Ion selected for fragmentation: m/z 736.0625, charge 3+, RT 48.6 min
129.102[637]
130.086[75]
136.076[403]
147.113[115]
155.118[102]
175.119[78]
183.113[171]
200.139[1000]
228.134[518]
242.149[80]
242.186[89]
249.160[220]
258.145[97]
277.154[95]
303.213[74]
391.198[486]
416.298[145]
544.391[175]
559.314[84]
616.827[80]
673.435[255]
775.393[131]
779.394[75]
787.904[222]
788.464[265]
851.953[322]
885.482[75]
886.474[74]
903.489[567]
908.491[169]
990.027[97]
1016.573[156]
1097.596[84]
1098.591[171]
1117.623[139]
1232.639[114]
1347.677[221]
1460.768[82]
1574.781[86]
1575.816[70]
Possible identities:
* NLYIKNLDDTIDDEKLRK, 99%
Mods: none; Chemical formula: C96H160N26O33; Calculated mass: 2205.1641 Da; Mass error: +0.7 ppm; Bonds covered: 16 of 17; Source protein: Polyadenylate-binding protein 4 (PABPC4, Q13310); Location: 295-312; Species: Homo sapiens
Assignments: y1-H2O 129.10, y1-NH3 130.09, immonium Y 136.08, y1 147.11, a2 200.14, b2 228.13, IK internal 242.19, LY-CO internal 249.16, EK internal 258.15, LY internal 277.15, y2 303.21, b3 391.20, y3 416.30, y4 544.39, y9++ 559.31, y10++ 616.83, y5 673.44, y13-NH3++ 779.39, y13++ 787.90, y6 788.46, y14++ 851.95, y7-H2O 885.48, y7 903.49, y15++ 908.49, y16++ 990.03, y8 1016.57, y9 1117.62, y10 1232.64, y11 1347.68, y12 1460.77

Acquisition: In terms of species, the sample is from Homo sapiens. Conditions of this sample: clinical group: histologically normal; time: fetal; material: ovary; extract: basic reversed-phase peptide fractionation; method: basic reversed-phase fractionation, LTQ Orbitrap Elite; fraction: 06. The experiment used HCD for fragmentation.